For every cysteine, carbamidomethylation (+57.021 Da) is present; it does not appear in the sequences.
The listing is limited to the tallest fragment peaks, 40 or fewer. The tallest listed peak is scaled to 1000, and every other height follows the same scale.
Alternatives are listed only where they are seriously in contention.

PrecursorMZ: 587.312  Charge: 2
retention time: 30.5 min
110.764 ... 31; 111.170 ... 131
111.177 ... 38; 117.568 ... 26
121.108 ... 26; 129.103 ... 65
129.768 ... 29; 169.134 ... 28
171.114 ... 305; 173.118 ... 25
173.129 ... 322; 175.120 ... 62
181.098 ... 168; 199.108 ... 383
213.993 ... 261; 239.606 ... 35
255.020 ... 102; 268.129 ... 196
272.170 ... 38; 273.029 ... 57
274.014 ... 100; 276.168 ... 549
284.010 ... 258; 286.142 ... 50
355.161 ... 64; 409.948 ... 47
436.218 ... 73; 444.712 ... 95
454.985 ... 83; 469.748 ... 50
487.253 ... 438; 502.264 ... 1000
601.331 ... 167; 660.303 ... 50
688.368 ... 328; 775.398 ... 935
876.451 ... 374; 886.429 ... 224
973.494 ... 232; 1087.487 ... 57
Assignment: SLPTSSVPETR (0.99)
Elemental formula: C49H84N14O19; Share of listed intensity explained: 73%; Cleavages seen: 8 of 10; Stretches of unproven order: S1-L2, P8-E9
Matched peaks: 171.114 int PT-CO, 173.129 a2, 175.120 y1, 181.098 int PT-H2O, 199.108 int PT, 268.129 int PTS-H2O, 276.168 y2, 286.142 int PTS, 487.253 y9²⁺, 502.264 y4, 601.331 y5, 688.368 y6, 775.398 y7, 876.451 y8, 973.494 y9

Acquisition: Sample source (organism): Homo sapiens. Fragmentation technique: HCD.